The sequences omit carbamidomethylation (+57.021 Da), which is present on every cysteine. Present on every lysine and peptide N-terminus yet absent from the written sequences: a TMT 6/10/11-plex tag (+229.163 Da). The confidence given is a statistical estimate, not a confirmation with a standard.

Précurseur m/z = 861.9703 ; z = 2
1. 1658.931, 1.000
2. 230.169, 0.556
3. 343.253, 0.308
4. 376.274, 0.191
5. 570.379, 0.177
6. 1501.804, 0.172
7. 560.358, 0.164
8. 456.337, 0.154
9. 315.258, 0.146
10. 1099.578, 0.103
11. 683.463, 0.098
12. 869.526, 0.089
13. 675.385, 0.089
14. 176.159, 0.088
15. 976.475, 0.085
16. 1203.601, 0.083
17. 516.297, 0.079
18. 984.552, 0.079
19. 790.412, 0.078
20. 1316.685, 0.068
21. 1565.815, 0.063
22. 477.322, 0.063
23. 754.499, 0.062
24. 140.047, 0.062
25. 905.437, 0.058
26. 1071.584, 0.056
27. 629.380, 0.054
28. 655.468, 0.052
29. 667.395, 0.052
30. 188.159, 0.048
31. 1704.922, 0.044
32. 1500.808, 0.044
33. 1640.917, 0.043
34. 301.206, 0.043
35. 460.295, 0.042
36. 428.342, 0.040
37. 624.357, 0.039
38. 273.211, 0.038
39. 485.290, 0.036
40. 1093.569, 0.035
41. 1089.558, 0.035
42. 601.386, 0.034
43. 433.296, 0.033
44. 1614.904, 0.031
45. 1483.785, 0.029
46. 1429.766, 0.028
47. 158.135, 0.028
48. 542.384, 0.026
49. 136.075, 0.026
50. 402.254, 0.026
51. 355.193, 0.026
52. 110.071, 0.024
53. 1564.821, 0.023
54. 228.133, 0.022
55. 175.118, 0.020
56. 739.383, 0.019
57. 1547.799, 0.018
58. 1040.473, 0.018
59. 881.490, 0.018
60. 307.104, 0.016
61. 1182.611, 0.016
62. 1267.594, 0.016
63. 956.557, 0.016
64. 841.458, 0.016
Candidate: LINLADDDM[Oxidation]TK, near certain
Molecular formula: C68[13C]8H129N15[15N]2O25S
Calculated monoisotopic mass: 1721.9275 Da
Error: -0.9 ppm
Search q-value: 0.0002
Protein: Protein disulfide-isomerase (NEMVEDRAFT_v1g118540, A7SHH5)
Location: 313-323
Species: Nematostella vectensis
Stretches of unproven order: none
Peaks accounted for: tag ion = 230.169, a1 = 315.258, b1 = 343.253, y1 = 376.274, a2 = 428.342, b2 = 456.337, y2-17 = 460.295, y2 = 477.322, a3 = 542.384, y3-64 = 560.358, b3 = 570.379, y3 = 624.357, a4 = 655.468, y4-64 = 675.385, b4 = 683.463, y4 = 739.383, b5 = 754.499, y5-64 = 790.412, b6 = 869.526, y6-64 = 905.437, a7 = 956.557, y7-64 = 976.475, b7 = 984.552, y7 = 1040.473, a8 = 1071.584, y8-64 = 1089.558, b8 = 1099.578, b9-64 = 1182.611, y9-64 = 1203.601, y9 = 1267.594, y10-64 = 1316.685

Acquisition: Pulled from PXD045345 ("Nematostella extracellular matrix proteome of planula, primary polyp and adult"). Source species: Nematostella vectensis. Sample conditions: material: decellularized mesoglea (extracellular matrix). Protein cleavage by trypsin. Acquisition instrument: Q Exactive.